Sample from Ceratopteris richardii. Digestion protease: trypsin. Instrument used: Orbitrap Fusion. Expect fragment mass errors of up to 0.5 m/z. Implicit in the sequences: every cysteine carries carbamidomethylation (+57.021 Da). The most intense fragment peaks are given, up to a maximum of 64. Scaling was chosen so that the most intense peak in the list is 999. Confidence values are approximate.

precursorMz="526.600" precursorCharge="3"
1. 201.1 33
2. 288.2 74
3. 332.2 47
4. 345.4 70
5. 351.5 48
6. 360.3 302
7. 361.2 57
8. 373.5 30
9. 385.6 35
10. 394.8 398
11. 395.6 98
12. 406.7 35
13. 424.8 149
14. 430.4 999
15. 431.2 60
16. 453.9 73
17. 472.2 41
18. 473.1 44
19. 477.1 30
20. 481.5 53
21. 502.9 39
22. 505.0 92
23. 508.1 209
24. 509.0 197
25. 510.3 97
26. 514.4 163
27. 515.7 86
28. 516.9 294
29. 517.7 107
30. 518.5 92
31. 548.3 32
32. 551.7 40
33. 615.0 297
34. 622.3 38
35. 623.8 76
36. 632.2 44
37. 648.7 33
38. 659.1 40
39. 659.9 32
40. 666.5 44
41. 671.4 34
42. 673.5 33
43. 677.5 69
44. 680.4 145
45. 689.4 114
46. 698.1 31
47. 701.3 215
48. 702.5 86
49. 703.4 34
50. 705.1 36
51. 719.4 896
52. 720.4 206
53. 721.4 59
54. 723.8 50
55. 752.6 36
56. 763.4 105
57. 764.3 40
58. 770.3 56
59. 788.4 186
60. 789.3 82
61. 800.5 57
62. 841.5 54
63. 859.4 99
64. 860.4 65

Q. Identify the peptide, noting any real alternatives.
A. ISMPIM(ox)VAPTAM(ox)QR (98%)

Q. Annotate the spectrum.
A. 201.1 (b2); 332.2 (b3); 360.3 (y6 2+); 394.8 (b7 2+); 430.4 (b8 2+); 514.4 (a5); 615.0 (y11-H2O 2+); 622.3 (y5); 623.8 (y11 2+); 680.4 (y12-H2O 2+); 689.4 (b6 or y12 2+); 701.3 (y6-H2O); 719.4 (y6); 720.4 (y6 isotope); 788.4 (b7); 789.3 (b7 isotope); 859.4 (b8); 860.4 (b8 isotope)

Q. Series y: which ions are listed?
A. y5, y6 and y11.

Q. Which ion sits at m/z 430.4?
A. Identity of m/z 430.4: b8 2+ - the first 8 residues (ISMPIMVA), charge 2+.

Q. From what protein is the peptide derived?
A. (S)-2-hydroxy-acid oxidase (KP509_30G034800, A0A8T2R368), residues 71 to 84 (shared; other genes: 1).